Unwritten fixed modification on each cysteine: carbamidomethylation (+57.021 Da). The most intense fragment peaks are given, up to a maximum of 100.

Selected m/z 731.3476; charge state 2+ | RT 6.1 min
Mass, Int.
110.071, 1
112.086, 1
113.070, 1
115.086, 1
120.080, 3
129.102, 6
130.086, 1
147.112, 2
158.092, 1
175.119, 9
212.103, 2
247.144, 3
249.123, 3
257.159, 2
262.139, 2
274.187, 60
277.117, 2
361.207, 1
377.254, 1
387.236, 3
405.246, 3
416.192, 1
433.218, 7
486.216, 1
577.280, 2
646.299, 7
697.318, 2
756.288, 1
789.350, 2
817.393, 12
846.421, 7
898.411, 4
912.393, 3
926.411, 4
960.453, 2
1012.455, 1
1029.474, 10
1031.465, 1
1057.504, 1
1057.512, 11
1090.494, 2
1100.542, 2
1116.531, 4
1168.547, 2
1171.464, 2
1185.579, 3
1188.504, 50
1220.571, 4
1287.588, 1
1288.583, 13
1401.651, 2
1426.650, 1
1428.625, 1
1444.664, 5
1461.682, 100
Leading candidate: FERPDGSHFDVR, probability 0.99
PTMs: none
Molecular formula: C64H92N20O20
Calculated mass: 1460.6797 Da
Precursor mass error: +0.7 ppm
Backbone bonds with an ion: 7 of 11
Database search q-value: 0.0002
Stretches of unproven order: F1-E2, P4-D5, G6-S7, F9-D10
What each peak is: {"110.071": "H immonium", "112.086": "R-NH3 immonium", "120.080": "F immonium", "158.092": "y1-NH3", "175.119": "y1", "249.123": "a2", "257.159": "y2-NH3", "274.187": "y2", "277.117": "b2", "416.192": "b3-NH3", "433.218": "b3", "789.350": "b7", "817.393": "y7", "898.411": "a8", "926.411": "b8", "1012.455": "y9-NH3", "1029.474": "y9", "1168.547": "y10-NH3", "1185.579": "y10", "1188.504": "b10", "1461.682": "p"}

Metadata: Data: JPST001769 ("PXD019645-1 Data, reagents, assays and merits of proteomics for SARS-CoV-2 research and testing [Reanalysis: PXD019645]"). Cleaved with trypsin. Recorded on Orbitrap Fusion Lumos.